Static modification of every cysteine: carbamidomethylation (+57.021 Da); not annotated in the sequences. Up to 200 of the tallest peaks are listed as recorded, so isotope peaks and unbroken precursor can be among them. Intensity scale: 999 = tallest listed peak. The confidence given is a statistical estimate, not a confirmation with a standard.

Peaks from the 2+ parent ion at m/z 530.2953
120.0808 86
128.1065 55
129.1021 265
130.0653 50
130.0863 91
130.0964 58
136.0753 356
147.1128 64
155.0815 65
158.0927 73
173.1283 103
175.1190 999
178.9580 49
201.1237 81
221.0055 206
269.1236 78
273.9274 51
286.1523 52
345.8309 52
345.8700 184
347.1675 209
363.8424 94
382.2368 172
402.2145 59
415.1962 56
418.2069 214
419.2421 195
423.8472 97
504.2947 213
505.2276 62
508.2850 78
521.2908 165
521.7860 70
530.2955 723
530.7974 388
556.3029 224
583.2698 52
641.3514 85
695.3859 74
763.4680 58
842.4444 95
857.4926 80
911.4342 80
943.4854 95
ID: VTFRHPFR - fairly high, 95%
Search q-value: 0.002; Protein: Large ribosomal subunit protein uL2z (RPL8A, P46286); Position in protein: 61-68; Species: Arabidopsis thaliana; Measured neutral mass: 1058.576 Da
Fragment ions: 175.1190 -> y1, 419.2421 -> y3, 556.3029 -> y4, 201.1237 -> b2, 504.2947 -> b4, 641.3514 -> b5, 158.0927 -> y1-NH3, 402.2145 -> y3-NH3, 695.3859 -> y5-NH3, 842.4444 -> y6-NH3, 943.4854 -> y7-NH3, 173.1283 -> a2, 521.2908 -> precursor-H2O(2+), 521.7860 -> precursor-NH3(2+), 530.2955 -> precursor(2+), 120.0808 -> Imm-F, 530.7974 -> precursor(2+) M+1

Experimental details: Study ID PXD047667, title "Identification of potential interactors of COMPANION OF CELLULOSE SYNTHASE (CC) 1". The biological material was derived from Arabidopsis thaliana. Conditions of this sample: material: seedlings; time: 10 days growth; medium: liquid half-strength Murashige and Skoog with 1% sucrose; extract: microsomal fraction, anti-GFP immunoprecipitation. Digest: trypsin. Note that the data were acquired on Q Exactive HF with HCD fragmentation.